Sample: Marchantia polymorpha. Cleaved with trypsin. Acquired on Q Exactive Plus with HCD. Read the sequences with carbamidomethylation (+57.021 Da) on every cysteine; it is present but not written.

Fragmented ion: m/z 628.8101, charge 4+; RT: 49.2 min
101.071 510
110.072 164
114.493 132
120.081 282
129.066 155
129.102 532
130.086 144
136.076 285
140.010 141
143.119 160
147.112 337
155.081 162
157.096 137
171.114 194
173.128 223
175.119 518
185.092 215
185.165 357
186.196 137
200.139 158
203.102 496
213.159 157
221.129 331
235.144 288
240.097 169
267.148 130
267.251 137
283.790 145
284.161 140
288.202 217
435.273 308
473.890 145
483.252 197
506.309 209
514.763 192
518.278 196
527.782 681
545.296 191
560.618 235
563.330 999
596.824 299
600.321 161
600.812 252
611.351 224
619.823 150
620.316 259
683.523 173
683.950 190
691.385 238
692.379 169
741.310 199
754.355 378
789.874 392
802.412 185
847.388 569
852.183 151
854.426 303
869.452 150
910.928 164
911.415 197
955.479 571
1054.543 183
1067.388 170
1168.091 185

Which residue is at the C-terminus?
The residue is arginine (R).

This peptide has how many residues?
It has 23 residues.

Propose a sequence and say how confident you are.
VLENHVSEGRPSSDADQQGAFIR
Assignment confidence: firm, 99%

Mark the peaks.
y5 (563.330); b16 2+ (847.388); y1 (175.119); immonium Q (101.071); b15 2+ (789.874); b14 2+ (754.355); a2 (185.165); y3 (435.273); immonium F (120.081); b11-H2O 2+ (600.812); y6 (691.385); y2 (288.202); y4 (506.309); b17 2+ (911.415); y7-NH3 (802.412); b6 (692.379); y17 2+ (910.928); immonium H (110.072); b2 (213.159)

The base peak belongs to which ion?
The peak at m/z 563.330 is y5: the last 5 residues (GAFIR), charge 1+.

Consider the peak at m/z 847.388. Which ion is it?
The peak at m/z 847.388 belongs to b16 2+, i.e. the first 16 residues (VLENHVSEGRPSSDAD), charge 2+.

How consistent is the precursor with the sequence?
The calculated m/z comes out at 628.8098, for an error of +0.4 ppm.